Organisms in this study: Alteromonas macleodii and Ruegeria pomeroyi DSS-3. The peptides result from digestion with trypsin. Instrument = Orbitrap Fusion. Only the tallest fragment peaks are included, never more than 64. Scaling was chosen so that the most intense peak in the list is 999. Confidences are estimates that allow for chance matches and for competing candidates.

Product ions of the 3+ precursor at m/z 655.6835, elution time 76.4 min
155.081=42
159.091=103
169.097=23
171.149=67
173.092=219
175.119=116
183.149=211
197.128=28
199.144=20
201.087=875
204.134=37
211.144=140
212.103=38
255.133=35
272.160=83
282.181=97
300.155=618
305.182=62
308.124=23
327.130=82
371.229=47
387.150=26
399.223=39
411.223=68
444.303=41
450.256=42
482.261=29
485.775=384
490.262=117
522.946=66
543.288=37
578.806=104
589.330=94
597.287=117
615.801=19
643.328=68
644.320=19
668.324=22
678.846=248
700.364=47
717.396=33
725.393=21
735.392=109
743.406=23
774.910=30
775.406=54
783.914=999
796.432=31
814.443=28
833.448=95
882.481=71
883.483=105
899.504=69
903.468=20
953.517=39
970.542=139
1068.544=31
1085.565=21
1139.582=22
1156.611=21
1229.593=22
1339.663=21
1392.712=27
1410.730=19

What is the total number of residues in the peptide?
Residue count: 19.

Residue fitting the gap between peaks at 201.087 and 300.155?
The residue matching the gap of 99.068 is valine (V), residue mass 99.068.

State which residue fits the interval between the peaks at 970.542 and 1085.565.
The residue mass of aspartate (D) is 115.027, which matches the gap of 115.023.

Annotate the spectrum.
[(175.12, "y1 +R"), (444.30, "y3 +IR"), (899.50, "y8"), (450.26, "y8(2+)"), (970.54, "y9 +A"), (485.78, "y9(2+)"), (1085.57, "y10 +D"), (543.29, "y10(2+)"), (1156.61, "y11 +A"), (578.81, "y11(2+)"), (643.33, "y12(2+) +E"), (678.85, "y13(2+) +A"), (735.39, "y14(2+) +L"), (783.91, "y15(2+) +P"), (833.45, "y16(2+) +V"), (201.09, "b2 +AE"), (300.16, "b3 +V"), (399.22, "b4 +V"), (882.48, "y8-NH3"), (953.52, "y9-NH3"), (1068.54, "y10-NH3"), (1139.58, "y11-NH3"), (1339.66, "y13-NH3"), (774.91, "y15-H2O(2+)"), (775.41, "y15-NH3(2+)"), (173.09, "a2"), (272.16, "a3"), (371.23, "a4"), (169.10, "int(AP)"), (171.15, "int(VV-CO)"), (183.15, "int(PL-CO)"), (197.13, "int(VP)"), (199.14, "int(VV)"), (211.14, "int(PL)"), (282.18, "int(PLA)"), (387.15, "int(AEAD)"), (411.22, "int(PLAE)"), (482.26, "int(PLAEA)"), (597.29, "int(PLAEAD)")]

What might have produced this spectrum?
- AEVVPLAEADAPASAEIRR: almost certain
Likely co-fragmented peptide: AAVDSGYAPNDWQVGQTGK [z=3] - y2 204.13, y3 305.18, y5 490.26, y6 589.33, y8 903.47, y11 1229.59